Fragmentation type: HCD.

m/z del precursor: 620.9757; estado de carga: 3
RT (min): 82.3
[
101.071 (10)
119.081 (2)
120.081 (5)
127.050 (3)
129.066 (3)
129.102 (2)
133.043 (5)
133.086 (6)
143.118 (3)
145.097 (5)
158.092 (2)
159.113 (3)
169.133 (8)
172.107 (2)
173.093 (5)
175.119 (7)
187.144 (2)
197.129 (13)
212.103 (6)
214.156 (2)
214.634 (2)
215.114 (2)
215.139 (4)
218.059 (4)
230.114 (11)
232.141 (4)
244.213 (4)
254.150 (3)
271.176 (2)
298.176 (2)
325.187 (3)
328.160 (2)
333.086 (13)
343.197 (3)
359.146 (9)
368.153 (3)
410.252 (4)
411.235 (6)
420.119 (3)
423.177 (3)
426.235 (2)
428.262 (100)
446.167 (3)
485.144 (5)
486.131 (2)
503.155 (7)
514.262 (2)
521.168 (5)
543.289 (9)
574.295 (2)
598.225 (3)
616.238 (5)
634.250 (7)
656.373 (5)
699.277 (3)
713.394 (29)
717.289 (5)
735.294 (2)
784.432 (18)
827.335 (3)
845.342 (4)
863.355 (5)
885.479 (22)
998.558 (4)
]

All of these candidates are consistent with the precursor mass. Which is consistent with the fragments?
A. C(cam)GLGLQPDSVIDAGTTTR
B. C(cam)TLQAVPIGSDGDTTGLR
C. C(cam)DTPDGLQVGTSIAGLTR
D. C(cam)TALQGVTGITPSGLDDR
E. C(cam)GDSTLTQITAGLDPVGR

E, which is C(cam)GDSTLTQITAGLDPVGR.

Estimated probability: 99%
Assignments: 428.262 is y4, 713.394 is y7, 885.479 is y9, 784.432 is y8, 197.129 is int PV, 333.086 is b3, 230.114 is int TQ, 101.071 is Imm-Q, 543.289 is y5, 169.133 is int PV-CO, 175.119 is y1, 634.250 is b6, 503.155 is b5-H2O, 411.235 is y4-NH3, 212.103 is int TQ-H2O, 616.238 is b6-H2O, 145.097 is int TA-CO, 656.373 is y6, 521.168 is b5, 133.043 is a1, 173.093 is int TA, 863.355 is b8, 717.289 is b7-H2O, 215.139 is int TL, 218.059 is b2, 845.342 is b8-H2O, 410.252 is y4-H2O, 998.558 is y10, 232.141 is y2, 343.197 is int LTQ, 325.187 is int LTQ-H2O, 129.066 is int AG, 420.119 is b4, 254.150 is int PVG, 214.634 is y4++, 158.092 is y1-NH3, 735.294 is b7, 215.114 is y2-NH3, 187.144 is int TL-CO